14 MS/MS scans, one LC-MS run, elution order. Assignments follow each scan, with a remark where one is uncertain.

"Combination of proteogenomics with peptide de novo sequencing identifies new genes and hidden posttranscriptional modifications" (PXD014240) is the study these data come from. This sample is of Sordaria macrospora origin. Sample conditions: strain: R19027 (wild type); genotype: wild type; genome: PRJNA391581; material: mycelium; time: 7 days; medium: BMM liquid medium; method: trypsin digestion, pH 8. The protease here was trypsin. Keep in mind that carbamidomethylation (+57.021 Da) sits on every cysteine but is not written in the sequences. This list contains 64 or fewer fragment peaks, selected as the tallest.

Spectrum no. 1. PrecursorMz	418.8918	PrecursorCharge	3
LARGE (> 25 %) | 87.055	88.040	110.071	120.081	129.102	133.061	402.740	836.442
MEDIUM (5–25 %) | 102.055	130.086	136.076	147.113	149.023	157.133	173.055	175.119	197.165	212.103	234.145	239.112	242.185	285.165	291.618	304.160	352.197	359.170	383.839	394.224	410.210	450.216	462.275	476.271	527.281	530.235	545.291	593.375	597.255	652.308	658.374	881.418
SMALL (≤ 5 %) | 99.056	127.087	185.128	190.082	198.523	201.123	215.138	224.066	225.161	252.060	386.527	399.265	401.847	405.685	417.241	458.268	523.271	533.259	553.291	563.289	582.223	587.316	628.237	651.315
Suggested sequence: none found
Observed mass: 1253.654 Da

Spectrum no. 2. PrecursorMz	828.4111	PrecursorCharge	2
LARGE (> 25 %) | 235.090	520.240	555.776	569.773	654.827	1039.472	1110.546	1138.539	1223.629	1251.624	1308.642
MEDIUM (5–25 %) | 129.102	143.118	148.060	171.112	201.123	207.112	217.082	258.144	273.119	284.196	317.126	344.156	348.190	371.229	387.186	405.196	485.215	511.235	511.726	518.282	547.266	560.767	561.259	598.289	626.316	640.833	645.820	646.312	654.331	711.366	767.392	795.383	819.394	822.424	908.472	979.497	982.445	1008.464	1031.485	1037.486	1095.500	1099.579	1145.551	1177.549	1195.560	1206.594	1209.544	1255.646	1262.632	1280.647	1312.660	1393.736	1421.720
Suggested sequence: unidentified
Observed mass: 1654.808 Da

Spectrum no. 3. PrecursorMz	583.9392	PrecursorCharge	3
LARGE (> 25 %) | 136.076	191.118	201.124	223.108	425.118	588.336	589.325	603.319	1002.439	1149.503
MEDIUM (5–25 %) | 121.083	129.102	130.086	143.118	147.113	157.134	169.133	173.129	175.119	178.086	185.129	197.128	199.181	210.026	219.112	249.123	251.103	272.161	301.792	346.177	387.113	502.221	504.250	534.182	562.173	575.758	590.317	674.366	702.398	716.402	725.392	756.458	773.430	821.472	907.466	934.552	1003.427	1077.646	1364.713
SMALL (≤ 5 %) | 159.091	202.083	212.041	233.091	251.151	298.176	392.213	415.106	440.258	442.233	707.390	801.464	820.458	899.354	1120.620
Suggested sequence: none found
Observed mass: 1748.796 Da

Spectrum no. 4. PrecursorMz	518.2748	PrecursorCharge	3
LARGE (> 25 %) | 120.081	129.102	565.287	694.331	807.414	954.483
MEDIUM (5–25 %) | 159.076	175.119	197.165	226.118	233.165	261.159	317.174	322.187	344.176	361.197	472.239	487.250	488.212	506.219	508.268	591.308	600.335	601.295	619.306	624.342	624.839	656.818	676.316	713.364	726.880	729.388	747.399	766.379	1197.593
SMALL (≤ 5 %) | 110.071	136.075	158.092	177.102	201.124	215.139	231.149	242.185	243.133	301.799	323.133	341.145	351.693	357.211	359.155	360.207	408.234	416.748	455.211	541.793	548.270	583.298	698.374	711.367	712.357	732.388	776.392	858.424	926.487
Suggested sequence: unidentified
Observed mass: 1551.803 Da
A peptide near this m/z would explain some peaks: KIDDKFLEGFWR/3 at m/z 518.61, with 175.119 = y1; 242.185 = b2; 357.211 = b3; 361.197 = y2; 472.239 = b4; 508.268 = y3; 565.287 = y4; 600.335 = b5; 694.331 = y5; 747.399 = b6; 807.414 = y6; 954.483 = y7

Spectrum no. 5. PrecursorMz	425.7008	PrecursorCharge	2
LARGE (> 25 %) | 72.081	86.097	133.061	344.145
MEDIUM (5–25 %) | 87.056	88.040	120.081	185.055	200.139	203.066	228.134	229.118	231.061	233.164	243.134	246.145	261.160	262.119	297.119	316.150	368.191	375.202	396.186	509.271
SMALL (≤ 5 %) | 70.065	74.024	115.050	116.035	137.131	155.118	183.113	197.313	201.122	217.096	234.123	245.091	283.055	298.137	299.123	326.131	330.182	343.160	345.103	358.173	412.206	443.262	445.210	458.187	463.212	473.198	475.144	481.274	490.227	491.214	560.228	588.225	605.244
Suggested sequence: unidentified
Observed mass: 849.387 Da

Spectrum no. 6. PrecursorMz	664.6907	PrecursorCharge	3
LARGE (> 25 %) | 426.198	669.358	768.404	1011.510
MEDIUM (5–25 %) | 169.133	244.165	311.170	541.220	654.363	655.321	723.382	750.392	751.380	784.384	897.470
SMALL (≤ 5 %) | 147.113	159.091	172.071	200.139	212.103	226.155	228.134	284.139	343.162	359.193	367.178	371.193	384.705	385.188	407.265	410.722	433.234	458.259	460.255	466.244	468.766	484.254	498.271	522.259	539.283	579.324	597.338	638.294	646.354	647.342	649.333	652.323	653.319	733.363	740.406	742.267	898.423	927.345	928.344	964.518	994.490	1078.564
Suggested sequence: unidentified
Observed mass: 1991.050 Da

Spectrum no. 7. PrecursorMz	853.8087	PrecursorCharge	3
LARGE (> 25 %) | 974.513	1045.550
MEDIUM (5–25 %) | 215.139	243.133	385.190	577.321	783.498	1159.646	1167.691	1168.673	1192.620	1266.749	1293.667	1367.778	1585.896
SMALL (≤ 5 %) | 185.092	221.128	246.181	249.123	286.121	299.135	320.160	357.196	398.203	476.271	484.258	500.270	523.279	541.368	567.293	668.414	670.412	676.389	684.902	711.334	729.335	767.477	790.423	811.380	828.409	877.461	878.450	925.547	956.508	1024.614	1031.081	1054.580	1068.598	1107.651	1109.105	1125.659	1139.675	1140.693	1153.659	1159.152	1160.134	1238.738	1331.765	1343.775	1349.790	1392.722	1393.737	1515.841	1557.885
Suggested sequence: none found
Observed mass: 2558.404 Da

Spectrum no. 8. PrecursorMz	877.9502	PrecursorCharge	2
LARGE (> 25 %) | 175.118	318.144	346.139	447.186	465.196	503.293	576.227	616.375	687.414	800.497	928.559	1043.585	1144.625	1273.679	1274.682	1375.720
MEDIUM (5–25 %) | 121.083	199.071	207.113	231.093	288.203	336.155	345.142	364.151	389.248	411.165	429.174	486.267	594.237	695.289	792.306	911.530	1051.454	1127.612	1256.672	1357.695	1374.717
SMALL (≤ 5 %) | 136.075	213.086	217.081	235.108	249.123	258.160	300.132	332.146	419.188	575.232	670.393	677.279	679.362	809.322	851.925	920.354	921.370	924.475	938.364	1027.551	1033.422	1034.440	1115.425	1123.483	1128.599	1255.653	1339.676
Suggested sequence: not identified
Observed mass: 1753.886 Da

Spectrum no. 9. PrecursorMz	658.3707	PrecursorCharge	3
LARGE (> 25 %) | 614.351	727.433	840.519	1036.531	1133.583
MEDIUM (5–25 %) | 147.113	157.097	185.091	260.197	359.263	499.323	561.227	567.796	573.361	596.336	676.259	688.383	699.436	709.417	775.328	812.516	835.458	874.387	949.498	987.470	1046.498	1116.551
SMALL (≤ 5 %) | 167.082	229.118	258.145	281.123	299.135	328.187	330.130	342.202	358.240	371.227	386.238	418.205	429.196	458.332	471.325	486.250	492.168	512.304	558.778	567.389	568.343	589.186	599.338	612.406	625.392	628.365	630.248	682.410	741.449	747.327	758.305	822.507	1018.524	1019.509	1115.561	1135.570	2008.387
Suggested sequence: unassigned
Observed mass: 1972.090 Da

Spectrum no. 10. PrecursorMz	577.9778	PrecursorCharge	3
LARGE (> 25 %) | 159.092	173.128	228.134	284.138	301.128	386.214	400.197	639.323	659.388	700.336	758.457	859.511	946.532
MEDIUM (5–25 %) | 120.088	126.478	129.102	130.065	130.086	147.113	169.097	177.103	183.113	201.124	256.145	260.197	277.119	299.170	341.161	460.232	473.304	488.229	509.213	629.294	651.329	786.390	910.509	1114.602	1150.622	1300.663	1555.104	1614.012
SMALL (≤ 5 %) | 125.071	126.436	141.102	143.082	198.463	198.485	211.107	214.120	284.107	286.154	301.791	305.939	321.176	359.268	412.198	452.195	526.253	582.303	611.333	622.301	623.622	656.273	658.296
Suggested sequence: no peptide assigned
Observed mass: 1730.912 Da

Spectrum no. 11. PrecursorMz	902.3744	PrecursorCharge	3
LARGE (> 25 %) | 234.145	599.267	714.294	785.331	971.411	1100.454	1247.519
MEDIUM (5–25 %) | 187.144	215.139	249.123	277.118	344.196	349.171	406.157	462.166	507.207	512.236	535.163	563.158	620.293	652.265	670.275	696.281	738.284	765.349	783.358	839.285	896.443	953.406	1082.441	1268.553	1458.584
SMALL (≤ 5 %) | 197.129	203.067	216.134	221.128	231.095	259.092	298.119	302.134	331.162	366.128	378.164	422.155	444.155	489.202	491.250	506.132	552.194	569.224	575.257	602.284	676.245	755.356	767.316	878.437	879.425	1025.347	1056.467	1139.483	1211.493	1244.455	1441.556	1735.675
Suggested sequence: unknown
Observed mass: 2704.101 Da

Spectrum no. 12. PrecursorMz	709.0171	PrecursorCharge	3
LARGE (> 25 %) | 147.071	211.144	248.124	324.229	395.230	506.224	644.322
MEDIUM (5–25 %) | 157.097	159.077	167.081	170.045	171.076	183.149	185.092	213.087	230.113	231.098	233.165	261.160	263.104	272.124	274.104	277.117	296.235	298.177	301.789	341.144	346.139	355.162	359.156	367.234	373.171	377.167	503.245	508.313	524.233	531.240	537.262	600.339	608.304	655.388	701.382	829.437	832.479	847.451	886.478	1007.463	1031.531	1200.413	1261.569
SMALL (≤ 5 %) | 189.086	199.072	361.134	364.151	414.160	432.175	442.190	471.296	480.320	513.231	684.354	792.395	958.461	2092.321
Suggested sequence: not identified
Observed mass: 2124.029 Da

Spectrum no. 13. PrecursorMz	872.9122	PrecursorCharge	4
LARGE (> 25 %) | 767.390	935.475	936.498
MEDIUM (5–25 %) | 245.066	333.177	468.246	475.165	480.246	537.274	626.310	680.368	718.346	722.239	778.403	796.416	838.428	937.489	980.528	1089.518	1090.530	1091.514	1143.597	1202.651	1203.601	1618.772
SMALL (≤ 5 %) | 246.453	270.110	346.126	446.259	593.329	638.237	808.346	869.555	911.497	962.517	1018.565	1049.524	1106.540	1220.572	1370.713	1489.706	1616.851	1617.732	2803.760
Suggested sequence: not identified
Observed mass: 3487.620 Da

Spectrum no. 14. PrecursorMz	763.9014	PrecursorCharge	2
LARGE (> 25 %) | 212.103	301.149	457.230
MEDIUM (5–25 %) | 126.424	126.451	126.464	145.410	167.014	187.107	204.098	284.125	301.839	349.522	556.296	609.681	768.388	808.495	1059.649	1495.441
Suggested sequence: unassigned
Observed mass: 1525.788 Da